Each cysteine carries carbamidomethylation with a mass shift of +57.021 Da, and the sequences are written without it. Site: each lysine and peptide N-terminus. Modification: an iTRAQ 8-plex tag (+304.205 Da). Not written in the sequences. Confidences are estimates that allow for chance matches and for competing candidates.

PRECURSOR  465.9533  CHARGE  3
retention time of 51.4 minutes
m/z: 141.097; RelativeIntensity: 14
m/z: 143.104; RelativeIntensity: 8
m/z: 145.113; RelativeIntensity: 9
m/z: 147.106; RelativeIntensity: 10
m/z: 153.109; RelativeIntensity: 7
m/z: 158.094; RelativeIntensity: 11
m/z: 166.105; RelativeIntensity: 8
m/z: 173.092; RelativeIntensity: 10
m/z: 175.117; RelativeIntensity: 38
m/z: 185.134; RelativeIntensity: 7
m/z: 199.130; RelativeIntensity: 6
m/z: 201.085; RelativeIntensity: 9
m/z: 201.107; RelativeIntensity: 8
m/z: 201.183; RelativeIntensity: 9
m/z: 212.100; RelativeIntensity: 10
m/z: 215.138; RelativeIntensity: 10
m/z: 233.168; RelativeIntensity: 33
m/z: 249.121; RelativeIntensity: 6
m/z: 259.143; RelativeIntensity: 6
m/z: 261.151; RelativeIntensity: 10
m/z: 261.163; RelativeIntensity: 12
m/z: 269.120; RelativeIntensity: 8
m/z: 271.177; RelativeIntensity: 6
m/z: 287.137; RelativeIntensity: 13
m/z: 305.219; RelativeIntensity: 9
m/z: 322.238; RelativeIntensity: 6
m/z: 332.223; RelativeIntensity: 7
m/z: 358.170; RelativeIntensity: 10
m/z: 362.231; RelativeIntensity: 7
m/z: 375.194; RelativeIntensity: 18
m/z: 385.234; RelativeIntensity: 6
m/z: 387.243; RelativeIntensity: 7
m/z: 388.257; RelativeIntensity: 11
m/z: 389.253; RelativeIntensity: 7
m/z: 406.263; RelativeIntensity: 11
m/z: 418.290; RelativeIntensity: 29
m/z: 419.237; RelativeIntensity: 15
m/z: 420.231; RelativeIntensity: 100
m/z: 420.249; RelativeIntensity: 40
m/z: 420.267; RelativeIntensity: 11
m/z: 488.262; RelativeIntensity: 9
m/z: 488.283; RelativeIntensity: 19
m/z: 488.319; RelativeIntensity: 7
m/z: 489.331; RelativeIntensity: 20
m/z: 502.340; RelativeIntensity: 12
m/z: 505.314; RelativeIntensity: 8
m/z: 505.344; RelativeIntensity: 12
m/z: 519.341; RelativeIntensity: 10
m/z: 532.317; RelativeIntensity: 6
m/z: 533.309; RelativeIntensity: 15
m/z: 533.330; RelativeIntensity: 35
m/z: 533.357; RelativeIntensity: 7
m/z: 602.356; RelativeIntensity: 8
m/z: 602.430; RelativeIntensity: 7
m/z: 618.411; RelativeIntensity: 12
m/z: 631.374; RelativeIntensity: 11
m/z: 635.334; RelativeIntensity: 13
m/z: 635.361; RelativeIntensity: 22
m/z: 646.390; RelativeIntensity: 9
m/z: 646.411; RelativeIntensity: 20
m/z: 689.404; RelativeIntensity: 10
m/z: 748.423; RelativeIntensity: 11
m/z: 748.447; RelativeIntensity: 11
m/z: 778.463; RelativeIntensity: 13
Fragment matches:
mz,ion
158.094,y1-NH3
175.117,y1
259.143,y2-NH3
389.253,y3
406.263,b1
502.340,y4
519.341,b2
618.411,b3
631.374,y5
Best match: TIVFELLTR
Confidence: 90%
Chemical formula: C58[13C]7H110N15[15N]O17 | Calculated mass: 1394.8440 Da | Backbone bonds with an ion: 7 of 8 | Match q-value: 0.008 | Protein match: Phosphodiesterase (PDE1B, A0ABI8A2U4) | Taxon: Felis catus | Order not fixed by the main ion series: L7-T8

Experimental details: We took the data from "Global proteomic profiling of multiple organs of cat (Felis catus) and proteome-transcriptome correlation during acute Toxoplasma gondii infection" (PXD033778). In terms of species, the sample is from Felis catus. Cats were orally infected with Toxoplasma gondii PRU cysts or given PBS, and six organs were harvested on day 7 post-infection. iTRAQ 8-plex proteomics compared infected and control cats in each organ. Experimental condition: time: 7 days post-infection. Digestion protease: trypsin. Instrument = TripleTOF 5600.